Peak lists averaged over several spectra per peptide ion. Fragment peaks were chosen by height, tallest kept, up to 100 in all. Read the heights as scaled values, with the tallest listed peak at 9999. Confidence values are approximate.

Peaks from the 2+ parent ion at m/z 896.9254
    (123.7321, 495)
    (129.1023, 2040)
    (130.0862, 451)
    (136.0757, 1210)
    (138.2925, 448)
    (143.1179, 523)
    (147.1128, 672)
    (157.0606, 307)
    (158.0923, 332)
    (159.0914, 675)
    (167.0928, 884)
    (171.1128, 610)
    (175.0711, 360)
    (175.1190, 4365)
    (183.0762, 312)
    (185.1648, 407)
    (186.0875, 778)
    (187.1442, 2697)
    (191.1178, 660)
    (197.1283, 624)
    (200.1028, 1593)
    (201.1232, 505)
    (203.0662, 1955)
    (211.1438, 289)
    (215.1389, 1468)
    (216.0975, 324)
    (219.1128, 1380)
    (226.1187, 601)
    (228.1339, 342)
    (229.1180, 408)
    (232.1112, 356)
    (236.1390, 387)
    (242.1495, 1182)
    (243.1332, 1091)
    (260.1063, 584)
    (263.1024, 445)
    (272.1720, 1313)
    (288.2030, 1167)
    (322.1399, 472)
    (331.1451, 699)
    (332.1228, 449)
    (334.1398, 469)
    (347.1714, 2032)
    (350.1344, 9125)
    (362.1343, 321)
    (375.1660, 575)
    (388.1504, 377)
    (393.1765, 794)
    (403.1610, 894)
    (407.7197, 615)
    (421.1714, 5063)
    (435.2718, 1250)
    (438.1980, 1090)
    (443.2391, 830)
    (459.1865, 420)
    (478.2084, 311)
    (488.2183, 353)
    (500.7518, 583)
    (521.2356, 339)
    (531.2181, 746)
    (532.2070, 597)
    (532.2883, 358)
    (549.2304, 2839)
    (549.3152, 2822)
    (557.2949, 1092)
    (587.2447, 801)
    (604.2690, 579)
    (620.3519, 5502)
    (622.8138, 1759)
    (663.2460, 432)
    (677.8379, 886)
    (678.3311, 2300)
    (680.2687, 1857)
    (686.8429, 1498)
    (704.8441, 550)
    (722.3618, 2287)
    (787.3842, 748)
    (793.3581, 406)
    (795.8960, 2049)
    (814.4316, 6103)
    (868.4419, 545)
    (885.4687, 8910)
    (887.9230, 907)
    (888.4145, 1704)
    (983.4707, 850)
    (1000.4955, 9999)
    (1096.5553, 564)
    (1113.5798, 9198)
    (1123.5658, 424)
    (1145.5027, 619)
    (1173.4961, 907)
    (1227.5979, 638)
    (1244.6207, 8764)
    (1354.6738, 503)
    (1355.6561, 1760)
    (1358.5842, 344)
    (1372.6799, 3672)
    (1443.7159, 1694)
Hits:
  SDFAQMLDAH[Carbamidomethyl]ANFLR | 99%
Calculated mass: 1791.8363 Da
Protein: Peptidoglycan-associated lipoprotein (pal, P0A912)
Ion assignments: 175.12 y1 +R, 288.20 y2 +L, 435.27 y3 +F, 549.32 y4 +N, 620.35 y5 +A, 814.43 y6 +H[Carbamidomethyl], 885.47 y7 +A, 443.24 y7 2+, 1000.50 y8 +D, 500.75 y8 2+, 1113.58 y9 +L, 557.29 y9 2+, 1244.62 y10 +M, 622.81 y10 2+, 1372.68 y11 +Q, 686.84 y11 2+, 1443.72 y12 +A, 722.36 y12 2+, 795.90 y13 2+ +F, 203.07 b2 +SD, 350.13 b3 +F, 421.17 b4 +A, 549.23 b5 +Q, 680.27 b6 +M, 793.36 b7 +L, 1173.50 b10 +DAH[Carbamidomethyl], 1358.58 b12 +AN, 158.09 y1-NH3, 532.29 y4-NH3, 868.44 y7-NH3, 983.47 y8-NH3, 1096.56 y9-NH3, 1227.60 y10-NH3, 1354.67 y11-H2O, 1355.66 y11-NH3, 677.84 y11-H2O 2+, 678.33 y11-NH3 2+, 787.38 y13-NH3 2+, 332.12 b3-H2O, 403.16 b4-H2O, 531.22 b5-H2O, 532.21 b5-NH3, 663.25 b6-NH3, 175.07 a2, 322.14 a3, 393.18 a4, 521.24 a5, 1145.50 a10, 887.92 precursor-H2O 2+, 888.41 precursor-NH3 2+, 186.09 int AN, 191.12 int FA-CO, 200.10 int AQ, 201.12 int LD-CO, 219.11 int FA, 229.12 int LD, 232.11 int QM-CO, 260.11 int QM, 263.10 int DF, 331.15 int AQM, 334.14 int DFA, 347.17 int FAQ, 478.21 int FAQM, 488.22 int QMLD

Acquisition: Sample organism: Escherichia coli. Peptide fragmentation: HCD.